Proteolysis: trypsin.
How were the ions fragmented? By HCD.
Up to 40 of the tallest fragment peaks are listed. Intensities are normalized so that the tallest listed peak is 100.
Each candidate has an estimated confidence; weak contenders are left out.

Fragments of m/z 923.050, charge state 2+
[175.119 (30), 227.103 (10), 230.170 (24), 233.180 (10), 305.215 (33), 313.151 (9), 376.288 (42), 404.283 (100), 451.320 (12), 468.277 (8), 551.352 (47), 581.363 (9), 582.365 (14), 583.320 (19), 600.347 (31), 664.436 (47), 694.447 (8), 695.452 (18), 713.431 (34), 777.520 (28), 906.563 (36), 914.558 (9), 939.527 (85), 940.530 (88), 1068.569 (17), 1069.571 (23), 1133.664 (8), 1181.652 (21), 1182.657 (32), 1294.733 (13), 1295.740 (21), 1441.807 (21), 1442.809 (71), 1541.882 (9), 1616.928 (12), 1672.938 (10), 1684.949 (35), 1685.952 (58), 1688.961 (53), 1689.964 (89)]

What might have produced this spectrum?
#1 (tmtpro)-VFLLEPELPGSALR (high)

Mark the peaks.
175.119 [y1], 600.347 [y6], 713.431 [y7], 939.527 [y9], 1068.569 [y10], 1181.652 [y11], 1294.733 [y12], 1441.807 [y13], 404.283 [b1], 551.352 [b2], 664.436 [b3], 777.520 [b4], 906.563 [b5], 583.320 [y6-NH3], 376.288 [a1], 227.103 [internal EP], 313.151 [internal PGSA], 305.215 [whole tag], 940.530 [y9+i]

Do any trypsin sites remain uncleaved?
Missed sites: 0.